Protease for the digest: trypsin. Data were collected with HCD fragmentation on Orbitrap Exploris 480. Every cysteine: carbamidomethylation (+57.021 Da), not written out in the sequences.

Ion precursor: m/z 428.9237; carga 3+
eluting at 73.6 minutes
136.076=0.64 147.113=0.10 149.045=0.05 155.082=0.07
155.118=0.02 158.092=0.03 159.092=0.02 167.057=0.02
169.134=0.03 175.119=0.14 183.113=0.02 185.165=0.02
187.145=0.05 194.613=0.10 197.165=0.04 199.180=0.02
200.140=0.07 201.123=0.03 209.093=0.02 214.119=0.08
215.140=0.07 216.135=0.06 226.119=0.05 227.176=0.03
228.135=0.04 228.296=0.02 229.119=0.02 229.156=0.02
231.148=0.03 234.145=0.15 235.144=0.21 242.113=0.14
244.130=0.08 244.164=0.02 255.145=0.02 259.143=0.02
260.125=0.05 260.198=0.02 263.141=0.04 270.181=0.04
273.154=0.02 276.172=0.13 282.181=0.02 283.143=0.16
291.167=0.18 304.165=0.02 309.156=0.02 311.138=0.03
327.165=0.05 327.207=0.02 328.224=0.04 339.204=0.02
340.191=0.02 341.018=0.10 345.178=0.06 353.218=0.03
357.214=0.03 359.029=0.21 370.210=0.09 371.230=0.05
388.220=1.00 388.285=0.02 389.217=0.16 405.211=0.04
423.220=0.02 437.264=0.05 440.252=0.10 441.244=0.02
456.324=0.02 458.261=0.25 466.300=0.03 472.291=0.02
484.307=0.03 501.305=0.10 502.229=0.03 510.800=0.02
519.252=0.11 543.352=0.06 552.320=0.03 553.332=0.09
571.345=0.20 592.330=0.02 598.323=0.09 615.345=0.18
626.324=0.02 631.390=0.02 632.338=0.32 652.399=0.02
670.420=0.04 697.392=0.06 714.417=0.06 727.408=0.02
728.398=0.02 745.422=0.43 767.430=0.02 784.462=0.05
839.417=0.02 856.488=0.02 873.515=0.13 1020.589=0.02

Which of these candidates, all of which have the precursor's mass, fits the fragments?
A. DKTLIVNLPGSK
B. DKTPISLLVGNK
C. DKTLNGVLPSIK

A
Matched b and y ions by option: 14 for A, 3 for B and 6 for C.

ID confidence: 0.99
Peak identities: 388.220 is y(4) | 458.261 is b(4) | 571.345 is b(5) | 615.345 is y(6) | 291.167 is y(3) | 234.145 is y(2) | 242.113 is int. PGS | 147.113 is y(1) | 501.305 is y(5) | 194.613 is y(4)^2 | 440.252 is b(4)-H2O | 370.210 is y(4)-H2O | 598.323 is y(6)-NH3 | 553.332 is b(5)-H2O | 244.130 is b(2) | 543.352 is a(5) | 216.135 is a(2) | 697.392 is y(7)-NH3 | 345.178 is b(3) | 714.417 is y(7) | 784.462 is b(7) | 327.165 is b(3)-H2O | 226.119 is b(2)-H2O | 670.420 is b(6) | 328.224 is int. TLI | 273.154 is y(3)-H2O | 652.399 is b(6)-H2O | 767.430 is b(7)-NH3
Another precursor seems to contribute: VYFKILNTER, 3+, precursor 428.24. Ions: 175.119 is y(1) | 263.141 is b(2) | 304.165 is y(2) | 405.211 is y(3) | 519.252 is y(4) | 632.338 is y(5) | 745.422 is y(6) | 873.515 is y(7) | 1020.589 is y(8)